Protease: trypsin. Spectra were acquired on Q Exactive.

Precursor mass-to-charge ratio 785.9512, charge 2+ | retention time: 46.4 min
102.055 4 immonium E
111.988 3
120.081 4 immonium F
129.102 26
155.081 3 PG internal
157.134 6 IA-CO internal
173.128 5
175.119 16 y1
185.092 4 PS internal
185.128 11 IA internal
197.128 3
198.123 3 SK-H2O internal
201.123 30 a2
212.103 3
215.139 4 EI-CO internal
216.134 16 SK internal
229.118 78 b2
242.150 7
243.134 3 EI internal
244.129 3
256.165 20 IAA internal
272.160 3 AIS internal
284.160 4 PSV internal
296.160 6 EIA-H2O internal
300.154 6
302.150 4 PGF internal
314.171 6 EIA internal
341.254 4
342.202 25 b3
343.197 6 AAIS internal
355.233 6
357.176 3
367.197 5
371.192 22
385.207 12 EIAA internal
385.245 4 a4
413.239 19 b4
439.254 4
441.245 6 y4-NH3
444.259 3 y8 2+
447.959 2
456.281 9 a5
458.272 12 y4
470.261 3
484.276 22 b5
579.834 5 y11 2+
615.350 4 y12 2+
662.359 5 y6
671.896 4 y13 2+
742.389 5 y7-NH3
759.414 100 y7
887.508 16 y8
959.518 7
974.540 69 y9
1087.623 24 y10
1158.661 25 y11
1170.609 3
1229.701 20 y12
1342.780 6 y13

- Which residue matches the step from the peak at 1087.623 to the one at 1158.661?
  The interval measures 71.038 and matches alanine (A), residue mass 71.037.

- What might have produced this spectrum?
  VEIAAISKPGFPSVR
Match confidence: 0.99
Lower-ranked matches: none

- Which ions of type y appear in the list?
  y1, y4, y6, y7, y8, y9, y10, y11, y12 and y13.